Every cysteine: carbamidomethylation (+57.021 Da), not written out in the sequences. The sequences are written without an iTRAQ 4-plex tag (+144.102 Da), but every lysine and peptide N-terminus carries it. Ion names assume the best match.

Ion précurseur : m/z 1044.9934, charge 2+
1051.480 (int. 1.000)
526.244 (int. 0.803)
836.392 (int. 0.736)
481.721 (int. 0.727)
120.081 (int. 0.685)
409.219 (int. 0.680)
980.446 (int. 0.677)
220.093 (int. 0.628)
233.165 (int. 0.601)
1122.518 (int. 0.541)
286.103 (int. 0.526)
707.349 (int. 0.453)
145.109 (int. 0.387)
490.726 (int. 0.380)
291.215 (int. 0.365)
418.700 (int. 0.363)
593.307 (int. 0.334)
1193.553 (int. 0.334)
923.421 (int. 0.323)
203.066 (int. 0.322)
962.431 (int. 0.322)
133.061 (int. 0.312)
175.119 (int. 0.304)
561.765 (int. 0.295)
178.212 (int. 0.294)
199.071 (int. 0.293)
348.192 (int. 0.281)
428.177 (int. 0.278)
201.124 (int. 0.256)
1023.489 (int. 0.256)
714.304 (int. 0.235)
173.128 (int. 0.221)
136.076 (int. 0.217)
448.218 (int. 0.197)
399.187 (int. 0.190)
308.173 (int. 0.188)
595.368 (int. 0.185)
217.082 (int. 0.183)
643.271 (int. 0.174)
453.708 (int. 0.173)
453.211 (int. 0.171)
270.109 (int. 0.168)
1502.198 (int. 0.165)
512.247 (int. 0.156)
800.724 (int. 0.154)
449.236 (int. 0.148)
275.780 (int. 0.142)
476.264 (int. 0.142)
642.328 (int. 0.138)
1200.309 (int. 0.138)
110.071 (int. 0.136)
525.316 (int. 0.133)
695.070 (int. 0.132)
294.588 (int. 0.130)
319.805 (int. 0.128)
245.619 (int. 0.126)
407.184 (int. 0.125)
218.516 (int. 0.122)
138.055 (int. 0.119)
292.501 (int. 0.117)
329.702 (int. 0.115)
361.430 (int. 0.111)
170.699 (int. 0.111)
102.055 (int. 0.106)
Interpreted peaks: 102.06 = immonium E | 120.08 = immonium F | 133.06 = y1 | 136.08 = immonium Y | 145.11 = whole tag | 173.13 = internal SL-CO | 199.07 = internal ES-H2O | 201.12 = internal SL | 203.07 = y2-NH3 | 217.08 = internal ES | 220.09 = y2 | 308.17 = b1 | 348.19 = internal SLF | 409.22 = b2 | 428.18 = internal PSNE | 593.31 = b4 | 707.35 = b5 | 836.39 = b6 | 923.42 = b7 | 962.43 = b8-H2O | 980.45 = b8 | 1023.49 = a9 | 1051.48 = b9 | 1122.52 = b10 | 1193.55 = b11
Candidate: YTPSNESGAAASESLFISN (confident, 99%)
Mods: only the fixed ones
Elemental formula: C87[13C]3H137N22[15N]O34
Calculated monoisotopic mass: 2087.9769 Da
Error: -2.2 ppm
Cleavages seen: 12 of 18
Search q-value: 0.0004
Protein: Fructose-bisphosphate aldolase (Aldoart2, A6ZI47)
Location: 343-361
Measured neutral mass: 2087.972 Da

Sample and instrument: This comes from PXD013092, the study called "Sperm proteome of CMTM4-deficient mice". The analysed material came from Mus musculus. Experimental condition: material: sperm; itraq mix: Cmtm4 knockout and wild type. enzyme=trypsin. MS used: Q Exactive.